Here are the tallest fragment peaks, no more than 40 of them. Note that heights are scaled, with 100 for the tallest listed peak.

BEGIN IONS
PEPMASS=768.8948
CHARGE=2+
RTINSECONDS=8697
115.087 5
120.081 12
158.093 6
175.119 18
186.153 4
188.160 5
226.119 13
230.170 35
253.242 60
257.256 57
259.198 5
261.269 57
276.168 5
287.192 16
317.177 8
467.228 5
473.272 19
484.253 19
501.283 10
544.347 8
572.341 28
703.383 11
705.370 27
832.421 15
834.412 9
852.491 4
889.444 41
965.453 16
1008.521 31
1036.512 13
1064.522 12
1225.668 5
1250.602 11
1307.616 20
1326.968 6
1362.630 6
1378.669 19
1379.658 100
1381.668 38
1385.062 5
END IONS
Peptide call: [TMT6plex]-GWVMEGFPQTR
Certainty: 99%
Could also be: none found
Chemical formula: C67[13C]4H106N17[15N]O18S; Calculated mass: 1535.7758 Da; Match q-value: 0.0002; Source protein: Adenylate kinase (MGAL_10B092028, A0A8B6H7L7); Protein positions: 135-145; Neutral mass: 1535.775 Da
Annotated peaks:
175.119,y(1) +R
276.168,y(2) +T
501.283,y(4) +PQ
705.370,y(6) +GF
834.412,y(7) +E
965.453,y(8) +M
1064.522,y(9) +V
1250.602,y(10) +W
287.192,b(1) +[TMT6plex]-G
473.272,b(2) +W
572.341,b(3) +V
703.383,b(4) +M
832.421,b(5) +E
889.444,b(6) +G
1036.512,b(7) +F
158.093,y(1)-NH3
484.253,y(4)-NH3
259.198,a(1)
544.347,a(3)
1008.521,a(7)
120.081,imm(F)
230.170,tag ion

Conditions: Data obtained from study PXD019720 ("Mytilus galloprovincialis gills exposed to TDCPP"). Derived from Mytilus galloprovincialis. The sample: run type: fraction series; material: gills; mixed conditions: control, solvent control (acetone) and TDCPP 10 µg/L at 7 and 28 days; extract: high pH reversed-phase peptide fraction; fraction: fraction 7. Digestion protease: trypsin. Instrument = LTQ Orbitrap Elite.